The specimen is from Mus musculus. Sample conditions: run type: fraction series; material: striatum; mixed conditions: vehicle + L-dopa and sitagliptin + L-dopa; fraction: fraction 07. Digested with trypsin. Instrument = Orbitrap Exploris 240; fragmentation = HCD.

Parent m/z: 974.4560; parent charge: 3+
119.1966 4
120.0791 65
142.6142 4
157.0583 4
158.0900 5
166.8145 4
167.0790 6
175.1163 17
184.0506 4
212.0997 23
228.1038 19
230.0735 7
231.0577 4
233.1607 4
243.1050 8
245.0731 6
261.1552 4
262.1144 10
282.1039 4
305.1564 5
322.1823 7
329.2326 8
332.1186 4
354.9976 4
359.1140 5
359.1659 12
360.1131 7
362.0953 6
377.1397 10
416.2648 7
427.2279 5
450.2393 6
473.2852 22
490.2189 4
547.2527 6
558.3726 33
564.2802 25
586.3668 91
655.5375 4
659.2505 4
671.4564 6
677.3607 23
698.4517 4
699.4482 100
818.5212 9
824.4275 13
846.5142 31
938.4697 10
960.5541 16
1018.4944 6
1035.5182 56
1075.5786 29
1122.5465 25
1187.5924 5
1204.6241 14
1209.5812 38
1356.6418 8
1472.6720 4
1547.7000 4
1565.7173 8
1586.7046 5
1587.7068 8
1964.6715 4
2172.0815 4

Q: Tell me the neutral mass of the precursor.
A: It comes to 2920.346 Da, via (m/z − 1.00728) × 3.

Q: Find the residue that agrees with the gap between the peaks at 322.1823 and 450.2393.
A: With a residue mass of 128.0586, glutamine (Q) matches the gap of 128.0570.

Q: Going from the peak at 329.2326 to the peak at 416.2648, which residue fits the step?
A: Gap of 87.0322 observed, consistent with residue mass 87.0320 for serine (S).

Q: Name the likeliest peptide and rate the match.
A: {"[TMT6plex]-VSGILFNDEMDDFSSPNFINQFR": 0.99}

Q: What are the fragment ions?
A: imm(F) = 120.0791, y1-NH3 = 158.0900, y1 = 175.1163, PN internal = 212.0997, ND internal = 230.0735, DD internal = 231.0577, LF-CO internal = 233.1607, NQ internal = 243.1050, DE internal = 245.0731, LF internal = 261.1552, FN internal = 262.1144, y2-NH3 = 305.1564, y2 = 322.1823, b1 = 329.2326, NDE internal = 359.1140, PNF internal = 359.1659, MDD internal = 362.0953, FND internal = 377.1397, b2 = 416.2648, y3 = 450.2393, b3 = 473.2852, LFND internal = 490.2189, y4-NH3 = 547.2527, a4 = 558.3726, y4 = 564.2802, b4 = 586.3668, a5 = 671.4564, y5 = 677.3607, b5 = 699.4482, a6 = 818.5212, y6 = 824.4275, b6 = 846.5142, y7 = 938.4697, b7 = 960.5541, y8-NH3 = 1018.4944, y8 = 1035.5182, b8 = 1075.5786, y9 = 1122.5465, b9-NH3 = 1187.5924, b9 = 1204.6241, y10 = 1209.5812, y11 = 1356.6418, b12-H2O = 1547.7000, b12 = 1565.7173, y13 = 1586.7046, y13 isotope = 1587.7068

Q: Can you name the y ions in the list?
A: y1, y2, y3, y4, y5, y6, y7, y8, y9, y10, y11 and y13.

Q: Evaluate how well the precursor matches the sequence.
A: theoretical_mz=974.4708; error=-15.1 ppm.

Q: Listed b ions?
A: b1, b2, b3, b4, b5, b6, b7, b8, b9 and b12.